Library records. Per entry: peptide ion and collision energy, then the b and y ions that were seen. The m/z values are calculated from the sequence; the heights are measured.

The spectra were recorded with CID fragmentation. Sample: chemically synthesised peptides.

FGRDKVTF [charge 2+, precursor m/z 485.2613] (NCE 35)
822.447;20 y7
804.436;40 b7
703.389;840 b6
604.320;260 b5
494.297;50 y4
476.225;1000 b4
411.727;300 y7++
402.722;740 b7++
366.202;40 y3
361.198;20 b3
352.198;100 b6++
302.664;20 b5++
267.134;590 y2
166.086;130 y1

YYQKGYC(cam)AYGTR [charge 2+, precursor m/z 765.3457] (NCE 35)
1355.573;10 b11
1203.557;80 y10
1197.503;30 b9
1075.499;300 y9
1034.440;30 b8
963.403;30 b7
947.404;1000 y8
890.383;130 y7
803.372;60 b6
727.319;160 y6
683.814;130 y11++
640.309;50 b5
602.282;160 y10++
599.255;60 b9++
583.287;40 b4
567.289;80 y5
538.253;70 y9++
496.251;80 y4
455.193;130 b3
333.188;40 y3
327.134;60 b2
276.167;10 y2

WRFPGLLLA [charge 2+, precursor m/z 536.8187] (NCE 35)
870.498;160 b7
757.414;80 b6
730.450;10 y7
583.381;30 y6
492.295;1000 b8++
490.256;40 b3
443.779;10 y8++
435.753;110 b7++
343.188;10 b2
316.223;20 y3
203.139;60 y2

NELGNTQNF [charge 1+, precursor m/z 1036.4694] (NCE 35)
922.427;120 y8
871.390;450 b8
793.384;1000 y7
757.348;290 b7
680.300;270 y6
629.289;280 b6
623.278;70 y5
528.241;110 b5
509.235;90 y4
414.198;30 b4
408.188;70 y3
357.177;70 b3

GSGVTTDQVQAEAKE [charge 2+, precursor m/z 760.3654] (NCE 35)
1372.670;17 b14
1244.575;689 b13
1219.580;138 y11
1173.538;638 b12
1118.532;707 y10
1044.496;310 b11
1017.485;672 y9
973.458;431 b10
902.458;500 y8
845.400;328 b9
774.399;396 y7
746.332;121 b8
731.855;103 y14++
688.339;52 y13++
686.839;448 b14++
675.331;724 y6
659.828;138 y12++
618.273;259 b7
610.294;103 y11++
559.770;34 y10++
547.272;1000 y5
503.246;86 b6
476.235;362 y4
402.198;69 b5
347.193;569 y3
301.151;34 b4
276.155;190 y2